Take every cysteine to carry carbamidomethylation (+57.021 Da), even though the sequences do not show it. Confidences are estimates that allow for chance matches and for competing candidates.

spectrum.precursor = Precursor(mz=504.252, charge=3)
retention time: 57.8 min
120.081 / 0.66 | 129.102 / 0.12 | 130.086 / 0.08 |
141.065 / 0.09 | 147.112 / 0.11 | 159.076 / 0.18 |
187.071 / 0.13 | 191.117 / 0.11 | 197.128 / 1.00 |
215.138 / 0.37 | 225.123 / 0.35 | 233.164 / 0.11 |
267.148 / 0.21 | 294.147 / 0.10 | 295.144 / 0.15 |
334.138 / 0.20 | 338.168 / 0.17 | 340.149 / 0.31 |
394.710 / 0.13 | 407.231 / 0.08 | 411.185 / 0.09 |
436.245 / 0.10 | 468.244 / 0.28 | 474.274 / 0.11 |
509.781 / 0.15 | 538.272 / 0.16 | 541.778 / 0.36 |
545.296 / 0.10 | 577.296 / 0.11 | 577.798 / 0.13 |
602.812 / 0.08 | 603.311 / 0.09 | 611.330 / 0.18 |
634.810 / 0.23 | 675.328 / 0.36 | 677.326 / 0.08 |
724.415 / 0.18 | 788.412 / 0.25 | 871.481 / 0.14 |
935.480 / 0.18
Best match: ELDAFFLHMLM(+15.99)K
Posterior probability: 0.99
Chemical formula: C70H107N15O18S2; Intensity explained: 83%; Protein match: Secretagogin (SCGN, O76038); Position in protein: 36-47; Organism: Homo sapiens; Order not fixed by the main ion series: E1-L2
Fragment assignments:
120.081 / 0.66 (F immonium) | 129.102 / 0.12 (y1-H2O) | 130.086 / 0.08 (y1-NH3) |
141.065 / 0.09 (unknown) | 147.112 / 0.11 (y1) | 159.076 / 0.18 (internal DA-CO) |
187.071 / 0.13 (internal DA) | 191.117 / 0.11 (unknown) | 197.128 / 1.00 (unknown) |
215.138 / 0.37 (a2) | 225.123 / 0.35 (b2-H2O) | 233.164 / 0.11 (unknown) |
267.148 / 0.21 (internal FF-CO) | 294.147 / 0.10 (y2) | 295.144 / 0.15 (internal FF) |
334.138 / 0.20 (internal DAF) | 338.168 / 0.17 (y5²⁺) | 340.149 / 0.31 (b3-H2O) |
394.710 / 0.13 (y6²⁺) | 407.231 / 0.08 (y3) | 411.185 / 0.09 (b4-H2O) |
436.245 / 0.10 (y7-CH4SO²⁺) | 468.244 / 0.28 (y7²⁺) | 474.274 / 0.11 (y4-CH4SO) |
509.781 / 0.15 (y8-CH4SO²⁺) | 538.272 / 0.16 (y4) | 541.778 / 0.36 (y8²⁺) |
545.296 / 0.10 (y9-CH4SO²⁺) | 577.296 / 0.11 (y9²⁺) | 577.798 / 0.13 (y9²⁺ M+1) |
602.812 / 0.08 (y10-CH4SO²⁺) | 603.311 / 0.09 (y10-CH4SO²⁺ M+1) | 611.330 / 0.18 (y5-CH4SO) |
634.810 / 0.23 (y10²⁺) | 675.328 / 0.36 (y5) | 677.326 / 0.08 (unknown) |
724.415 / 0.18 (y6-CH4SO) | 788.412 / 0.25 (y6) | 871.481 / 0.14 (y7-CH4SO) |
935.480 / 0.18 (y7)

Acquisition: The sample was taken from Homo sapiens. Cleavage enzyme: trypsin. Fragmented using HCD.